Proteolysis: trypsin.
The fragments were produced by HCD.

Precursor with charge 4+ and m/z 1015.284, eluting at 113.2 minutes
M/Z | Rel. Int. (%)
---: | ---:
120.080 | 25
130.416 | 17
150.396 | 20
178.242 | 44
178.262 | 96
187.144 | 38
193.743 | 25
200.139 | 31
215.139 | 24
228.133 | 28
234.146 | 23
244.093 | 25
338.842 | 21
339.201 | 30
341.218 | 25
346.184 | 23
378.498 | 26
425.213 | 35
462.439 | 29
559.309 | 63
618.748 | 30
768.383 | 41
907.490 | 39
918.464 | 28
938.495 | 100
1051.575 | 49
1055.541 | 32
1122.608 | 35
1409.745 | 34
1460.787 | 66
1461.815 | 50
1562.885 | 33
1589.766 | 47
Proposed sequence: TLNPSFSEKGEFTGVAVASFLQSVTPQLALGLETLYSR [weak]
Peak assignments:
425.213 → y3
768.383 → y6
938.495 → y8
1051.575 → y9
1122.608 → y10
1460.787 → y13
215.139 → b2
918.464 → b18^2+
187.144 → a2
228.133 → internal GVA
339.201 → internal PQL
341.218 → internal VAVA
120.080 → Imm-F